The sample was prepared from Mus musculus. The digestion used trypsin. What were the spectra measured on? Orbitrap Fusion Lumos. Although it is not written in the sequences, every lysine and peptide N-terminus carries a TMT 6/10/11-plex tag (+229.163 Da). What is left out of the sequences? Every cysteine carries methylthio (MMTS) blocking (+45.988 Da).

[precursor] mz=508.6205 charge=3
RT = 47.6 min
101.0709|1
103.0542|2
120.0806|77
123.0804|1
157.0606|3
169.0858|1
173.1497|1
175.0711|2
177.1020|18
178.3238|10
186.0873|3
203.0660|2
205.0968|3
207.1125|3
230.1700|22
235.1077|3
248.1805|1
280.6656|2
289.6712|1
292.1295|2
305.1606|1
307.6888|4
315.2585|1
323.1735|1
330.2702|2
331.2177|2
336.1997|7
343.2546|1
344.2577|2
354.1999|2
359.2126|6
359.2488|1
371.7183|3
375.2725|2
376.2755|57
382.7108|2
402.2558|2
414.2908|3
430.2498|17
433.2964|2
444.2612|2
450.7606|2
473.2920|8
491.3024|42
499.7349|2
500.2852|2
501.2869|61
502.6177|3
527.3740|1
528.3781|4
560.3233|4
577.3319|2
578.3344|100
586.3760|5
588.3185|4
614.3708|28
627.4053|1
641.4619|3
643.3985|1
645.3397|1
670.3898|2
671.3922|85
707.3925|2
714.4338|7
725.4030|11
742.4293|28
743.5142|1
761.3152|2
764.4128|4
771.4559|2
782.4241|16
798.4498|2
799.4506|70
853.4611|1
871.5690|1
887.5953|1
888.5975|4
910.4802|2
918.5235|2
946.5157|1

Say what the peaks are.
376.2755 (y1+ +K), 491.3024 (y2+ +D), 578.3344 (y3+ +S), 289.6712 (y3++), 725.4030 (y4+ +F), 782.4241 (y5+ +G), 853.4611 (y6+ +A), 910.4802 (y7+ +G), 359.2126 (b1+ +E), 430.2498 (b2+ +A), 501.2869 (b3+ +A), 614.3708 (b4+ +L), 671.3922 (b5+ +G), 742.4293 (b6+ +A), 799.4506 (b7+ +G), 946.5157 (b8+ +F), 359.2488 (y1-NH3+), 560.3233 (y3-H2O+), 280.6656 (y3-H2O++), 707.3925 (y4-H2O+), 354.1999 (y4-H2O++), 764.4128 (y5-H2O+), 382.7108 (y5-H2O++), 331.2177 (a1+), 402.2558 (a2+), 473.2920 (a3+), 586.3760 (a4+), 643.3985 (a5+), 714.4338 (a6+), 771.4559 (a7+), 918.5235 (a8+), 502.6177 (precursor-H2O+++), 175.0711 (int SD-CO), 177.1020 (int GF-CO), 186.0873 (int GAG), 203.0660 (int SD), 205.0968 (int GF), 207.1125 (int FS-CO), 235.1077 (int FS), 292.1295 (int GFS), 120.0806 (immonium F), 230.1700 (cleaved tag)

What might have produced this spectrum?
EAALGAGFSDK
Reliability: 0.99

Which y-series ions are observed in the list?
y1, y2, y3, y4, y5, y6 and y7.

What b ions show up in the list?
b1, b2, b3, b4, b5, b6, b7 and b8.

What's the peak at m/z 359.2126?
The peak at m/z 359.2126 is the ion b1+, which here means the first residue (E), charge 1+.